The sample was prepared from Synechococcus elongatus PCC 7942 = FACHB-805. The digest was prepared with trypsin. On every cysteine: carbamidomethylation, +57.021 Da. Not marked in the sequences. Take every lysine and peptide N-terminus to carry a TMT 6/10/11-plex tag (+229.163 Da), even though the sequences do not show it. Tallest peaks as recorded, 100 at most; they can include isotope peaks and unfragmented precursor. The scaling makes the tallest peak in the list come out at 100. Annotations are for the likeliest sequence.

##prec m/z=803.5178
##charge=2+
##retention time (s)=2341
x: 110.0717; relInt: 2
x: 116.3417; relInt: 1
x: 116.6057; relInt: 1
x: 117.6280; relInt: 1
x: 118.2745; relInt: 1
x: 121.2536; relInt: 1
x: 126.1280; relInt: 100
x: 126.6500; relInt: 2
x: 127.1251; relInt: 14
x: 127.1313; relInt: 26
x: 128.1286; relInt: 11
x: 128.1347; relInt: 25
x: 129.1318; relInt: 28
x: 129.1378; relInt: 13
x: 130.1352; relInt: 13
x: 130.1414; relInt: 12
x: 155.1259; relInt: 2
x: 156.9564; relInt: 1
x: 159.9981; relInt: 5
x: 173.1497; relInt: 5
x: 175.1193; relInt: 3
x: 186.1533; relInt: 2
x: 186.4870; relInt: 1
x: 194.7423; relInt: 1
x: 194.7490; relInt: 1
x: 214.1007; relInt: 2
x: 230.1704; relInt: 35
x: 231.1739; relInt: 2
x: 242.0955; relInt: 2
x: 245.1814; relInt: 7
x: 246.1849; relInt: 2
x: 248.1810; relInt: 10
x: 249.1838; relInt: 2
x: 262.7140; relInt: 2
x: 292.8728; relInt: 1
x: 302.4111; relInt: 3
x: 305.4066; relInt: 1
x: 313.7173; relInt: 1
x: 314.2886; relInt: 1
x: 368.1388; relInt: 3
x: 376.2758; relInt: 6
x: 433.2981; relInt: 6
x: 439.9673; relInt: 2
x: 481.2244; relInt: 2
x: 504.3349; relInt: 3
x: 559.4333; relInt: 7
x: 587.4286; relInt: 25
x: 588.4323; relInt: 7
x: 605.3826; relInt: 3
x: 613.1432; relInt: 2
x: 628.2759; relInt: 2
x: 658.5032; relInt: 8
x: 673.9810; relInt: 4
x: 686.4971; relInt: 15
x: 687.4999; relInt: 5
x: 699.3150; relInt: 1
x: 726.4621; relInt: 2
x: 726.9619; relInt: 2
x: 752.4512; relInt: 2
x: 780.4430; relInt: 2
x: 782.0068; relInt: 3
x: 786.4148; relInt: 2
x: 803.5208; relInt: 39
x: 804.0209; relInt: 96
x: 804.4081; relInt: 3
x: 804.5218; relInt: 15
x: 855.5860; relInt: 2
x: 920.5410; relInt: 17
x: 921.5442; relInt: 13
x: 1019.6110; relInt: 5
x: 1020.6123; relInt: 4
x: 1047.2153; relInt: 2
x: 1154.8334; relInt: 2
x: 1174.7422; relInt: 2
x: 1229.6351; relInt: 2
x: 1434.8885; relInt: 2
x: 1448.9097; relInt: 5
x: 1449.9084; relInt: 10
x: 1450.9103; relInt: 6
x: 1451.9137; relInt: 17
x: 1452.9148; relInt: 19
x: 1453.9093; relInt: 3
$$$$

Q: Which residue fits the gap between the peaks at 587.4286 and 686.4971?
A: The interval measures 99.0685 and matches valine (V), residue mass 99.0684.

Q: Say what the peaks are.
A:
376.2758	y1 +K
433.2981	y2 +G
504.3349	y3 +A
605.3826	y4 +T
752.4512	y5 +F
920.5410	y7 +PA
1019.6110	y8 +V
587.4286	b1 +K
686.4971	b2 +V
559.4333	a1
658.5032	a2
803.5208	p²⁺
230.1704	whole tag
126.1280	reporter ion
127.1251	reporter ion
127.1313	reporter ion
128.1286	reporter ion
128.1347	reporter ion
129.1318	reporter ion
129.1378	reporter ion
130.1352	reporter ion
130.1414	reporter ion
231.1739	whole tag M+1
588.4323	b1 M+1
687.4999	b2 M+1
921.5442	y7 M+1
1020.6123	y8 M+1

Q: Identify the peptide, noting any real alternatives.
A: KVPAFTAGK
Chance of being right: 0.99

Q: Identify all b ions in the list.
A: b1 and b2.

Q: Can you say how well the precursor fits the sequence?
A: m/z calculated: 803.5184. Resulting error: -0.7 ppm.

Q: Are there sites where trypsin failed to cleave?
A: Number missed: 1, directly after K1.